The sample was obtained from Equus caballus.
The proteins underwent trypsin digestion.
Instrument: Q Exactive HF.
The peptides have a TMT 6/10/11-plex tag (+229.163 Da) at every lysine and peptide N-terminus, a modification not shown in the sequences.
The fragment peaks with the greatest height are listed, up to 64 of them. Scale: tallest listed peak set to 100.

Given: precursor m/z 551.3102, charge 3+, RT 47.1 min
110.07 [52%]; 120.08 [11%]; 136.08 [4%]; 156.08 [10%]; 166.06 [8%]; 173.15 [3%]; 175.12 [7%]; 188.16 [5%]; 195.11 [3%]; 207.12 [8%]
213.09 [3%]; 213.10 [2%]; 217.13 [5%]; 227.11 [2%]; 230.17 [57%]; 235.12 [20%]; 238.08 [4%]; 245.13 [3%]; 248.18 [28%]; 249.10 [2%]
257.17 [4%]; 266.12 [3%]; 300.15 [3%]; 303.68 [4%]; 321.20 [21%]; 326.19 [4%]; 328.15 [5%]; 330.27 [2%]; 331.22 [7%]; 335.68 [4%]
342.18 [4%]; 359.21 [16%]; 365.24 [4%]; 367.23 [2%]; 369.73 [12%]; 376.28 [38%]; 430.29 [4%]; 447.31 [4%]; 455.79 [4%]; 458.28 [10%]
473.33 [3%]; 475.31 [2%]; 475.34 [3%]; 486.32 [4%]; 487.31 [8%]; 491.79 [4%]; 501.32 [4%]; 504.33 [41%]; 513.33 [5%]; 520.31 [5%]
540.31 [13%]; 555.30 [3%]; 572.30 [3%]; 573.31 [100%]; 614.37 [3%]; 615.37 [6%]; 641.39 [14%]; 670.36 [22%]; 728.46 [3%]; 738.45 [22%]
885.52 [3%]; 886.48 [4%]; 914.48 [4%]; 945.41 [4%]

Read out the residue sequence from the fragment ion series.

Precursor record: m/z 551.3102 | charge 3+ | neutral mass 1650.909 Da.

The y ions, taken from the C-terminus, build up from water plus a proton (19.018):
y1 376.28: +357.26 = K(+229.16)
y2 504.33: +128.05 = Q
y3 641.39: +137.06 = H
y4 738.45: +97.06 = P
y5 885.52: +147.07 = F
From: last y ion; to: whole peptide (MH+); difference: 766.40 = unidentified residues

b fragments, read from the N-terminus, starting with one proton (1.007):
b1 359.21: +358.20 = E with the terminal +229.16
b2 458.28: +99.07 = V
b3 573.31: +115.03 = D
b4 670.36: +97.05 = P
b6 914.48: +244.12 = a gap, perhaps F + P, or L/I + M

Given the precursor mass, the b ion at 670.36 and the y ion at 885.52 break bonds that are 97.04 apart: P

The peptide in the match is EVDPPFPHQK, at 1650.914 Da by calculation.

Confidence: confident
Fragment matches: 110.07: imm. H; 120.08: imm. F; 195.11: internal PP; 207.12: internal PH-CO; 217.13: internal PF-CO; 230.17: tag ion; 235.12: internal PH; 245.13: internal PF; 266.12: internal HQ; 321.20: y3(2+); 331.22: a1; 342.18: internal PPF; 359.21: b1; 369.73: y4(2+); 376.28: y1; 430.29: a2; 458.28: b2; 486.32: y2-H2O; 487.31: y2-NH3; 491.79: y6(2+); 504.33: y2; 540.31: y7(2+); 555.30: b3-H2O; 573.31: b3; 641.39: y3; 670.36: b4; 738.45: y4; 885.52: y5; 886.48: a6; 914.48: b6